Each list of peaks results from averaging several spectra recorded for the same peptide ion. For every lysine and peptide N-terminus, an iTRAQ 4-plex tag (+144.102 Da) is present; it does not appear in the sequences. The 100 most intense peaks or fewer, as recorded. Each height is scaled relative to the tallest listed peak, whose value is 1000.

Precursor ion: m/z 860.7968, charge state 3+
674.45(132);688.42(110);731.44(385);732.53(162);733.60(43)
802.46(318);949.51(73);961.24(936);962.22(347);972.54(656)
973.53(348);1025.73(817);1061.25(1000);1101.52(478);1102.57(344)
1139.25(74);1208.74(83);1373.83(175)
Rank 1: TLTAEAESFLKEGIQEQLER
Posterior probability: 0.99
Other candidates: n/a
Mods: only the fixed ones
Share of listed intensity explained: 90%
Order not fixed by the main ion series: T1-T3, E7-L10, G13-I14, E16-L18, E19-R20
Assignments:
1061.25	y17 2+
961.24	y15 2+
1025.73	y16 2+
972.54	y8
1101.52	y9
731.44	b6
973.53	y8 iso1
1102.57	y9 iso1
802.46	y6
1373.83	y10
732.53	b6 iso1
674.45	y5
1139.25	b18 2+

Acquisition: The sample analysed here came from Arabidopsis thaliana. Fragmentation was carried out by CID. Fragment tolerance: 0.5 m/z.